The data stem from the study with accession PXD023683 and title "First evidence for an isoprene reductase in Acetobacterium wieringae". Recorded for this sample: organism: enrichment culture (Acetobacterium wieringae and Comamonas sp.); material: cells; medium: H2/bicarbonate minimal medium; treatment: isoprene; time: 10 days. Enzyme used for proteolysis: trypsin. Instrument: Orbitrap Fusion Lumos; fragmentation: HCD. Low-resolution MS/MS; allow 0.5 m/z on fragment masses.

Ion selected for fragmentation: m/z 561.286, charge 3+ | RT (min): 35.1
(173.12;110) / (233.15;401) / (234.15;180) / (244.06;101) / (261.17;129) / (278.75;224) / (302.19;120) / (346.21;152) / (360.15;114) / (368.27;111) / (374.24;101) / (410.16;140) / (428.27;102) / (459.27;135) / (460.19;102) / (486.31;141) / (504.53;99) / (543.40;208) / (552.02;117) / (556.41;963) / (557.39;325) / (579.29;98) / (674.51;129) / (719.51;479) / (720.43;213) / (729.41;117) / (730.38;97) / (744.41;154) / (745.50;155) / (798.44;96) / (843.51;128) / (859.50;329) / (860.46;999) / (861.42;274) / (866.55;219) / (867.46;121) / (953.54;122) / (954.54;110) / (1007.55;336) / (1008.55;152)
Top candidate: ATEALNESFYPLAQK
Certainty: 99%
Modified residues: none; Formula: C76H116N18O25; Theoretical neutral mass: 1680.8359 Da; Matched intensity: 42%; Neutral mass: 1680.836 Da
Fragment ions:
  556.41 y_5
  719.51 y_6
  557.39 y_5 13C
  278.75 y_5++
  866.55 y_7
  720.43 y_6 13C
  346.21 y_3
  486.31 b_5
  459.27 y_4
  953.54 y_8
  867.46 y_7 13C
  302.19 b_3
  729.41 b_7
  173.12 b_2
  798.44 b_8-H2O